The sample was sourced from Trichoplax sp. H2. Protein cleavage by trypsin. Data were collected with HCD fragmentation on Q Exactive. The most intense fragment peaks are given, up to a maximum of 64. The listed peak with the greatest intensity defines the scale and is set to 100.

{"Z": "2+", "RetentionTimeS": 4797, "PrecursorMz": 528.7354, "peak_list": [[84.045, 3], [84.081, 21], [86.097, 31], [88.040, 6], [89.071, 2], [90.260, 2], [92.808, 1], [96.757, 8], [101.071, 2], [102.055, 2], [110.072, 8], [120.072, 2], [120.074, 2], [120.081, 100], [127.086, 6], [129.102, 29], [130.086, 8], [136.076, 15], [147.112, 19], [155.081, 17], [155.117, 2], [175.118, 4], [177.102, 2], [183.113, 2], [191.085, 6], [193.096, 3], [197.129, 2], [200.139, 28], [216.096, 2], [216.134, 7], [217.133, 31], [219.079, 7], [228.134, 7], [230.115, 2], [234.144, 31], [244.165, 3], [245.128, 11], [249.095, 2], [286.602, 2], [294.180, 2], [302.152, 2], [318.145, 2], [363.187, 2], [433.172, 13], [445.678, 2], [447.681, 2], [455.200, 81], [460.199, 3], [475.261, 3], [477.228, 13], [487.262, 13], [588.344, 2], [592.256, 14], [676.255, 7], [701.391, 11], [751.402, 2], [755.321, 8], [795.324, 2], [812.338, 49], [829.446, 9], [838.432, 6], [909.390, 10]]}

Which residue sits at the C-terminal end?
Lysine, K.

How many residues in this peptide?
A total of 9 residues.

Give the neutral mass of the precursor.
1055.456 Da [(m/z − 1.00728) × 2].

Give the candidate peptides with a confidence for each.
FPGYDNESK
Match confidence: 99%

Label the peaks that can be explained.
imm(E-H2O) 84.045, imm(K-NH3) 84.081, imm(D) 88.040, imm(E) 102.055, imm(F) 120.081, internal PG-CO 127.086, y_1-H2O 129.102, y_1-NH3 130.086, imm(Y) 136.076, y_1 147.112, internal PG 155.081, y_2-H2O 216.134, a_2 217.133, y_4-H2O++ 230.115, y_2 234.144, b_2 245.128, b_3 302.152, internal PGY 318.145, y_3 363.187, internal PGYD 433.172, y_8++ 455.200, y_4-NH3 460.199, y_4 477.228, y_5 592.256, internal PGYDNE 676.255, y_6 755.321, y_7-NH3 795.324, y_7 812.338, y_8 909.390

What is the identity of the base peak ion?
Ion: imm(F). m/z: 120.081. Corresponds to the immonium ion of phenylalanine.

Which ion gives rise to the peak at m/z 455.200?
Peak at m/z 455.200, assigned y_8++: the last 8 residues (PGYDNESK), charge 2+.

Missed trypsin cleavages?
There are none.